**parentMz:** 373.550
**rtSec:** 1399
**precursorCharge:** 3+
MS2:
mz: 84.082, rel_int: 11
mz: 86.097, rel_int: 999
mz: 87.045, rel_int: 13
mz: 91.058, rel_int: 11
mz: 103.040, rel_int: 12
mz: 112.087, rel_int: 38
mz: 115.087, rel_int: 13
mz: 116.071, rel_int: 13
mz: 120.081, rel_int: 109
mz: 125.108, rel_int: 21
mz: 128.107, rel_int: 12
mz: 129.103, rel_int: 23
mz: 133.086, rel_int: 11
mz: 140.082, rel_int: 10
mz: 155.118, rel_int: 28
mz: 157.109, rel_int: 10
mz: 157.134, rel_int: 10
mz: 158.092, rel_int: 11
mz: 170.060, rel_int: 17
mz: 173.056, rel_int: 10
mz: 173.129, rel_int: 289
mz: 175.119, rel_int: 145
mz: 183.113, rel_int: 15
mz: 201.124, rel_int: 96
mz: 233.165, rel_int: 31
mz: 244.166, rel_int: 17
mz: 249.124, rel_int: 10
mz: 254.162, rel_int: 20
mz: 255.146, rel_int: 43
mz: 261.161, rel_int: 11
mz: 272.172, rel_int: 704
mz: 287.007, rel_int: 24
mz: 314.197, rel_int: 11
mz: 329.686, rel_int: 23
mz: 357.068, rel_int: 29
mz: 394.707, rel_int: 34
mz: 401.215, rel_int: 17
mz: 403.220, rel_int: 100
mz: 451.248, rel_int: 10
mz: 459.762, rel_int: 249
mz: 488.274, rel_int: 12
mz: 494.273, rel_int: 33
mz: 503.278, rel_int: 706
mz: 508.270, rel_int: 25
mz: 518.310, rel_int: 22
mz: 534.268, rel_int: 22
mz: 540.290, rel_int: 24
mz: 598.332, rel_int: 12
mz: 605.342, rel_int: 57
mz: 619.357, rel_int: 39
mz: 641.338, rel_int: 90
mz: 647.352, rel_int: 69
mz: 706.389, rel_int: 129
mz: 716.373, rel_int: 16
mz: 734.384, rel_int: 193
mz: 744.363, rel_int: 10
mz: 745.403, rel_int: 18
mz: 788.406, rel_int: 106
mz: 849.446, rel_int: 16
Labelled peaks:
ion	m/z
y1	175.119
y2	272.172
y3	401.215
y5++	329.686
y6++	403.220
y7++	459.762
y8++	503.278
b2	201.124
y1-H2O	157.109
y1-NH3	158.092
y2-H2O	254.162
y2-NH3	255.146
y4-NH3	540.290
y5-NH3	641.338
y6-NH3	788.406
y6-NH3++	394.707
y7-NH3++	451.248
y8-H2O++	494.273
b2-H2O	183.113
a2	173.129
internal-LF-CO	233.165
internal-FT	249.124
internal-LF	261.161
internal-LFTR	518.310
internal-FTRE	534.268
immonium L/I	86.097
immonium R-NH3	112.087
immonium F	120.081
Plausible peptides:
  LSLFTREPR (confident, 99%)
Molecular formula: C50H83N15O14; Monoisotopic mass: 1117.6244 Da; Bonds covered: 7 of 8; Protein match: Multicopper oxidase (NITINOP_1014, A0A0S4KPR2); Organism: Candidatus Nitrospira

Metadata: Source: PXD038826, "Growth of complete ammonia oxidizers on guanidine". Species sampled: Candidatus Nitrospira inopinata. Proteins were cut into peptides with trypsin. Spectra from Q Exactive HF, fragmentation method HCD.